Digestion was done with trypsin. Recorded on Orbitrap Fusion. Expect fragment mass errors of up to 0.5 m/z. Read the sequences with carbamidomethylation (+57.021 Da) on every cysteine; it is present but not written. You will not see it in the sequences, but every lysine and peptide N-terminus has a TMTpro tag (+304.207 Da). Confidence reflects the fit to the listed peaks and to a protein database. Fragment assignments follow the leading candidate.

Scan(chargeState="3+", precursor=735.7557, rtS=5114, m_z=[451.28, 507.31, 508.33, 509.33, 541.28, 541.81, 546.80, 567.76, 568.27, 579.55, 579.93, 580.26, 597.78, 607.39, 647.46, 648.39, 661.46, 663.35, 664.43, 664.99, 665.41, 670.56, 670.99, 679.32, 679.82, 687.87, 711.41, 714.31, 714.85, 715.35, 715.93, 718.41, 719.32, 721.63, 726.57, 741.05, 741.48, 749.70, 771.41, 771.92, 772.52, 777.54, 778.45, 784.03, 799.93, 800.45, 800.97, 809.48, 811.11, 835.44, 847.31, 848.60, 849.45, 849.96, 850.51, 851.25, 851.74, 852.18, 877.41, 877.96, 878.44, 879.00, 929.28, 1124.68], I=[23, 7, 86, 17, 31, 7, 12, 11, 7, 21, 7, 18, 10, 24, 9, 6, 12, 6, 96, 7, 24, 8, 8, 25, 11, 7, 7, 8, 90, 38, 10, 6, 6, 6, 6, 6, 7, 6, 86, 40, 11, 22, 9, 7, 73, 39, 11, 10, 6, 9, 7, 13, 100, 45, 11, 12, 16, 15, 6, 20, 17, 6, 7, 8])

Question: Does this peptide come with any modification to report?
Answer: The answer is no.

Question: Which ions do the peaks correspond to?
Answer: y1 = 451.28, y2 = 508.33, y3 = 607.39, y4 = 664.43, y5 = 777.54, y6 = 848.60, y8 = 1124.68, b6++ = 541.28, b7++ = 597.78, b8++ = 679.32, b9++ = 714.85, b10++ = 771.41, b11++ = 799.93, b12++ = 849.45, b13++ = 877.96, b4-H2O = 835.44, y2 M+1 = 509.33, y5 M+1 = 778.45

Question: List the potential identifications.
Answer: RNDYLDIYAIGVGK, firm

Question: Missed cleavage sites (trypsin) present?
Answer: 1 missed, following R1.

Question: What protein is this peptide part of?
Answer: Complement C2 (C2, F6YJW2), residues 249 to 262; number of other genes with the same peptide: 1.

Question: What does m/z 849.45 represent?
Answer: m/z 849.45 = b12++; the first 12 residues (RNDYLDIYAIGV), charge 2+.

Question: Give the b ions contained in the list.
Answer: b6, b7, b8, b9, b10, b11, b12 and b13.